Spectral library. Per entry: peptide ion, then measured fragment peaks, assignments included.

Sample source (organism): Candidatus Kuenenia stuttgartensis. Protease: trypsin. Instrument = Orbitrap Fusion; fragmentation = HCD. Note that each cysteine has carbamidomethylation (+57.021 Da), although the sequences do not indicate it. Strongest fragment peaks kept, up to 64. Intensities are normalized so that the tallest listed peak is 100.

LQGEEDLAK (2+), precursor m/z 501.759
129.1030: 6 = y1-H2O
130.0870: 4 = y1-NH3
130.5710: 2
131.1186: 33
138.8576: 2
147.1136: 10 = y1
147.9633: 2
160.0435: 2
168.9951: 2
169.0613: 2 = internal-GE-H2O
169.0774: 2
173.4718: 3
175.1087: 3
178.0542: 9
181.2823: 2
182.1297: 2
187.0724: 4 = internal-GE
194.9599: 2
197.1295: 2
199.1451: 4
199.1815: 6
200.1405: 10 = y2-H2O
208.0980: 7
210.0264: 3
210.1249: 4
210.2457: 2
214.1562: 2 = a2
218.1511: 15 = y2
225.1245: 17 = b2-NH3
228.1354: 11
242.1512: 20 = b2
245.0785: 2 = internal-ED
282.1825: 2
298.1047: 4 = internal-GEE-H2O
309.1936: 7
310.1776: 5
316.1154: 2 = internal-GEE
327.2042: 11
331.2356: 13 = y3
382.0830: 4
431.1429: 8 = internal-GEED
436.2133: 19 = y8-H2O++
446.2630: 11 = y4
483.2947: 5
484.2421: 3
516.2325: 5
524.1648: 5
541.1921: 3
542.1754: 10
544.2278: 7
557.2956: 3 = y5-H2O
575.3063: 12 = y5
587.2697: 2
615.2650: 5
637.2490: 2
655.2584: 2 = b6-NH3
704.3491: 5 = y6
725.3129: 2
744.4035: 4
761.3713: 100 = y7
776.3826: 8
871.4193: 3 = y8-H2O
872.4036: 34 = y8-NH3
889.4293: 8 = y8
Conf.: 99%